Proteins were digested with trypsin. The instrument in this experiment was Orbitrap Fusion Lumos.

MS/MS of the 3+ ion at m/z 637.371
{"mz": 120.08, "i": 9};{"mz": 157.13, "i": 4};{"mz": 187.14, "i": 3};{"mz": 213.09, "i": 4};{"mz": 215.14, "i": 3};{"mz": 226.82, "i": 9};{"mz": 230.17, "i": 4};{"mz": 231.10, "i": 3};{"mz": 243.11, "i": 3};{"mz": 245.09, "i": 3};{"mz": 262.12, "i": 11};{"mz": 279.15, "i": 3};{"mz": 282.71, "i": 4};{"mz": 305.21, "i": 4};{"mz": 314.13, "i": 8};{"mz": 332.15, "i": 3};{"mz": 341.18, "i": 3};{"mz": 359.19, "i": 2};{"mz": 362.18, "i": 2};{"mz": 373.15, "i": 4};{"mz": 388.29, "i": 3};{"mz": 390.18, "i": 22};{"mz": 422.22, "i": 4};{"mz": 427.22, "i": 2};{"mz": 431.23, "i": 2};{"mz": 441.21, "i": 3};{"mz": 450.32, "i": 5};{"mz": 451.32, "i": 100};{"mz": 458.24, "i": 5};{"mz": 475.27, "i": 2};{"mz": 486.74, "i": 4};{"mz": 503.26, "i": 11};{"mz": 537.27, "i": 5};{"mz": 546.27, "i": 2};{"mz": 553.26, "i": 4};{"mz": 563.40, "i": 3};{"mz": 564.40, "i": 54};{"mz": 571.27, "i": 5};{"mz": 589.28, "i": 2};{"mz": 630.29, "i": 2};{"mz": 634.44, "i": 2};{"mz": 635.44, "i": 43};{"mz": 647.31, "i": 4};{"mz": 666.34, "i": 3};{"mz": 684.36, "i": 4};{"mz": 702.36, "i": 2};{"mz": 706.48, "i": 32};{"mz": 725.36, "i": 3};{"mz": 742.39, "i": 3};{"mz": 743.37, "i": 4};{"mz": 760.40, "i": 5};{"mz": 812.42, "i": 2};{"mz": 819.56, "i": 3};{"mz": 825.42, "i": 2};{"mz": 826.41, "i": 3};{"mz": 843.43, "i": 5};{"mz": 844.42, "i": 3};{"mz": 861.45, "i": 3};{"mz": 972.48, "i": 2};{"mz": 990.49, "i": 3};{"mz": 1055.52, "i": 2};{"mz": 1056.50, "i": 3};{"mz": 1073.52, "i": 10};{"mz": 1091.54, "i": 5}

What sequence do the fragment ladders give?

A neutral mass of 1909.091 Da follows from the precursor at m/z 637.371 with charge 3+.

y ladder from the C-terminus, baseline water + proton = 19.018:
y1 451.32: +432.30 = K(+304.21)
y2 564.40: +113.08 = L/I
y3 635.44: +71.04 = A
y4 706.48: +71.04 = A
y5 819.56: +113.08 = L/I
Remaining mass between the last y ion and MH+: 1090.54 = unidentified residues

With a proton (1.007) as the starting point, the b ladder from the N-terminus reads:
b2 262.12: +261.11 = maybe F + N; order not shown
b3 390.18: +128.06 = Q
b4 503.26: +113.08 = L/I
b6 647.31: +144.05 = maybe G + S; order not shown
b7 760.40: +113.09 = L/I
b8 861.45: +101.05 = T
b9 990.49: +129.04 = E
b10 1091.54: +101.05 = T

Partial sequence: <261.11>QL<144.05>LTETLAALK(tmtpro). Read L as L or I.

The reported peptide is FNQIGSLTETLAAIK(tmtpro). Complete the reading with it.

261.11 Da is FN, whose residues add up to 261.111.
144.05 Da is GS, whose residues add up to 144.053.
Its calculated mass is 1909.085 Da, and the precursor gives 1909.091.

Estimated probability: 99%
Fragment ions: 120.08 = imm(F), 187.14 = internal LT-CO, 213.09 = internal TE-H2O, 215.14 = internal LT, 231.10 = internal TE, 243.11 = internal NQ, 245.09 = b2-NH3, 262.12 = b2, 282.71 = y2++, 305.21 = intact tag, 314.13 = internal TET-H2O, 332.15 = internal TET, 359.19 = internal GSLT, 362.18 = a3, 373.15 = b3-NH3, 390.18 = b3, 451.32 = y1, 475.27 = a4, 503.26 = b4, 564.40 = y2, 630.29 = b6-NH3, 635.44 = y3, 647.31 = b6, 706.48 = y4, 742.39 = b7-H2O, 743.37 = b7-NH3, 760.40 = b7, 819.56 = y5, 843.43 = b8-H2O, 844.42 = b8-NH3, 861.45 = b8, 972.48 = b9-H2O, 990.49 = b9, 1073.52 = b10-H2O, 1091.54 = b10